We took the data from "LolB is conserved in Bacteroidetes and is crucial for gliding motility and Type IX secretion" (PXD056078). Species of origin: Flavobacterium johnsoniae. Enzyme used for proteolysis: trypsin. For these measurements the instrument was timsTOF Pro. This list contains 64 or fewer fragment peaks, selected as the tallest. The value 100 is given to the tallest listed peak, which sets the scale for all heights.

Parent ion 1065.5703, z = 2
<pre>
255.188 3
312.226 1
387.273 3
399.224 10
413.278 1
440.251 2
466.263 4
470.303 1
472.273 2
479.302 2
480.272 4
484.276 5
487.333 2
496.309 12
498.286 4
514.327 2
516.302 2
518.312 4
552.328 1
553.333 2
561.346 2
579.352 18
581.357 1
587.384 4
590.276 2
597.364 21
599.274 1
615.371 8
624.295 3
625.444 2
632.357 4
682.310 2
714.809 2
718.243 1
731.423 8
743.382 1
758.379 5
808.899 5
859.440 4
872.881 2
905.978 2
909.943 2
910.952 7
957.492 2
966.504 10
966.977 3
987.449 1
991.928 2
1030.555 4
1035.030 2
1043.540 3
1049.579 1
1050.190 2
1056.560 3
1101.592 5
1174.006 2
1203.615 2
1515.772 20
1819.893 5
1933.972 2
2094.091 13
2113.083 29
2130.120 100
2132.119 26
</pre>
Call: VVITTTPDTTAGNQVNMLVR
Estimated confidence: 99%
Mods: none | Molecular formula: C90H156N26O31S | Share of listed intensity explained: 55% | Bonds covered: 11 of 19 | Residues the ladder does not order: P7-T10, G12-Q14, L18-R20
Peaks accounted for:
387.273	y(3)+
518.312	y(4)+
632.357	y(5)+
731.423	y(6)+
1030.555	y(9)+
1101.592	y(10)+
1515.772	y(14)+
758.379	y(14)++
808.899	y(15)++
859.440	y(16)++
909.943	y(17)++
966.504	y(18)++
312.226	b(3)+
413.278	b(4)+
514.327	b(5)+
615.371	b(6)+
957.492	y(18)-H2O++
496.309	b(5)-H2O+
597.364	b(6)-H2O+
1056.560	precursor-H2O++
2130.120	precursor+